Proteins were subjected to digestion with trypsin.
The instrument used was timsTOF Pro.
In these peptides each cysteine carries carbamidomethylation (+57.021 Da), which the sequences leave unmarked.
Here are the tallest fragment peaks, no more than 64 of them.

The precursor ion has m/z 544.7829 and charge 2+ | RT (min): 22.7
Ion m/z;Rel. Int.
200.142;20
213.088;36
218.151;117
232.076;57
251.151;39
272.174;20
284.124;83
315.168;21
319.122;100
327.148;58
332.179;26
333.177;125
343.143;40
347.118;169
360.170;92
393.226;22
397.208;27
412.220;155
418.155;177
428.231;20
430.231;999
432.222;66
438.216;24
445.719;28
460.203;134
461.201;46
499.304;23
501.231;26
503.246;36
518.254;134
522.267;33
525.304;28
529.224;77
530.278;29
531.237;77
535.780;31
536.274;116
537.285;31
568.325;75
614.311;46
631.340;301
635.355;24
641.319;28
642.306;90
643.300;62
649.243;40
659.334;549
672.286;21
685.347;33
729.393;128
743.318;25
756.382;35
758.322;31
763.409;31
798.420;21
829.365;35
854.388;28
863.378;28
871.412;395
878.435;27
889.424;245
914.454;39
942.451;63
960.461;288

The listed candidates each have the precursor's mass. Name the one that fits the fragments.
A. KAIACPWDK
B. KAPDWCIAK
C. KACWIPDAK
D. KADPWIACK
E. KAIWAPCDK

Result: C, KACWIPDAK. How many b and y ions match? 4 for A, 8 for B, 12 for C, 6 for D and 5 for E.

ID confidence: 99%
Explained peaks:
m/z 200.142: b(2)
m/z 213.088: int. PD
m/z 218.151: y(2)
m/z 232.076: int. AC
m/z 284.124: int. PDA
m/z 315.168: y(3)-18
m/z 319.122: int. CW-28
m/z 332.179: a(3)
m/z 333.177: y(3)
m/z 343.143: b(3)-17
m/z 347.118: int. CW
m/z 360.170: b(3)
m/z 397.208: int. IPDA
m/z 412.220: y(4)-18
m/z 418.155: int. ACW
m/z 430.231: y(4)
m/z 460.203: int. CWI
m/z 525.304: y(5)-18
m/z 529.224: b(4)-17
m/z 531.237: int. ACWI
m/z 535.780: precursor-18(2+)
m/z 536.274: precursor-17(2+)
m/z 631.340: a(5)
m/z 641.319: b(5)-18
m/z 642.306: b(5)-17
m/z 659.334: b(5)
m/z 729.393: y(6)
m/z 756.382: b(6)
m/z 854.388: b(7)-17
m/z 871.412: b(7)
m/z 889.424: y(7)
m/z 914.454: a(8)
m/z 942.451: b(8)
m/z 960.461: y(8)